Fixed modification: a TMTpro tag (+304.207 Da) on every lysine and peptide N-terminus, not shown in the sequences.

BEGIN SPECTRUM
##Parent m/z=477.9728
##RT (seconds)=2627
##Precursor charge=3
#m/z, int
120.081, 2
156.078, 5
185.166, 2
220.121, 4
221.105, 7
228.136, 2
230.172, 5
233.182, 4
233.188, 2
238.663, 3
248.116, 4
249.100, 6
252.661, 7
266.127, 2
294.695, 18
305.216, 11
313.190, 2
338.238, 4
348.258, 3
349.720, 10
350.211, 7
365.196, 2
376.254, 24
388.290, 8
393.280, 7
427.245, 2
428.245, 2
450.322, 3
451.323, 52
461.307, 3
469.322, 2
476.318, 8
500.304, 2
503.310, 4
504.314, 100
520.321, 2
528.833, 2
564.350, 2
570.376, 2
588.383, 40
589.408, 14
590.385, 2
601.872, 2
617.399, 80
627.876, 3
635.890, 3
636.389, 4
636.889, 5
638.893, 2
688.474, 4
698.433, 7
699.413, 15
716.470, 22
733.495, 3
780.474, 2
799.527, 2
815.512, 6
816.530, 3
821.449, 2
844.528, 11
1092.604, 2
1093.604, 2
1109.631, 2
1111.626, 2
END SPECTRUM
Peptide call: AQLVQHK
Conf.: near certain
PTMs: only the fixed ones; Monoisotopic mass: 1430.8855 Da; Share of listed intensity explained: 76%; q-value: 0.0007; Taxon: Mus musculus; Measured neutral mass: 1430.897 Da; Residues the ladder does not order: none
Peak labels:
mz,ion
228.136,internal VQ
266.127,internal QH
294.695,y2++
305.216,whole tag
348.258,a1
350.211,y3-NH3++
365.196,internal VQH
376.254,b1
451.323,y1
476.318,a2
504.314,b2
520.321,y6-NH3++
528.833,y6++
570.376,y2-H2O
588.383,y2
589.408,a3
617.399,b3
688.474,a4
698.433,y3-H2O
699.413,y3-NH3
716.470,b4
815.512,y4
816.530,a5
844.528,b5

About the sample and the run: The sample was obtained from Mus musculus. Experimental condition: run type: fraction series; material: hippocampus; fraction: 8. enzyme=trypsin. Instrument = Orbitrap Exploris 480; fragmentation = HCD.